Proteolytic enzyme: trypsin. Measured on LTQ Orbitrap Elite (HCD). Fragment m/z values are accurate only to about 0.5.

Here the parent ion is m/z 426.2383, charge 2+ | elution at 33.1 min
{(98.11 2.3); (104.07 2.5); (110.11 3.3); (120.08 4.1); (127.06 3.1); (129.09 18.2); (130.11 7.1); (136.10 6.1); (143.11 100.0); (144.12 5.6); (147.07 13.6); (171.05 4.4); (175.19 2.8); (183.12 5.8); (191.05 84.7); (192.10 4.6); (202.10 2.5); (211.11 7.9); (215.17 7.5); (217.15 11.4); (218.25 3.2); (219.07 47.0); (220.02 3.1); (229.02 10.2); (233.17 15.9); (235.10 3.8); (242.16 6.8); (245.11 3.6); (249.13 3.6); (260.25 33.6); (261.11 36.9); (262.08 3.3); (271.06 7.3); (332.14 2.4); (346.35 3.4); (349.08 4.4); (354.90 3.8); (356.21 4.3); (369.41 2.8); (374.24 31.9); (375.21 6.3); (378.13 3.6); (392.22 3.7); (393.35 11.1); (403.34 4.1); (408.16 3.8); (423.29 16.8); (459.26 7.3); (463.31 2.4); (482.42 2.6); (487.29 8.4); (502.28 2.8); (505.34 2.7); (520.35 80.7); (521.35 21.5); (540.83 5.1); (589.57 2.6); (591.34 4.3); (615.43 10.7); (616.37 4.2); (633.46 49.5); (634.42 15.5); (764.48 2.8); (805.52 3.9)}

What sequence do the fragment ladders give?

The precursor's neutral mass is 850.462 Da, given m/z 426.2383 and charge 2+.

y ladder, starting at 19.018 for water plus a proton, read from the C-terminus:
y1 147.07: +128.05 = K/Q
y2 260.25: +113.18 = L/I
y3 423.29: +163.04 = Y
y4 520.35: +97.06 = P
y5 633.46: +113.11 = L/I
y6 764.48: +131.02 = M
Whole peptide (MH+) minus the last y ion: 86.99 = S

The b series goes from the N-terminus, and its starting value is a proton (1.007):
b2 219.07: +218.06 = a gap (could be A + F, or A + M(+15.99), or C + D, or M + S, in either order)
b3 332.14: +113.07 = L/I

The spectrum matches SMLPYLK, whose calculated mass is 850.462 Da. Note that the steps do not separate L from I or K from Q.

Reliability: secure, 99%
Peak labels:
immonium M 104.07
y1-H2O 129.09
immonium Y 136.10
y1 147.07
a2 191.05
b2 219.07
y2 260.25
y4^2 261.11
b3 332.14
y3 423.29
y4-H2O 502.28
y4 520.35
y4+i 521.35
y5-H2O 615.43
y5 633.46
y5+i 634.42
y6 764.48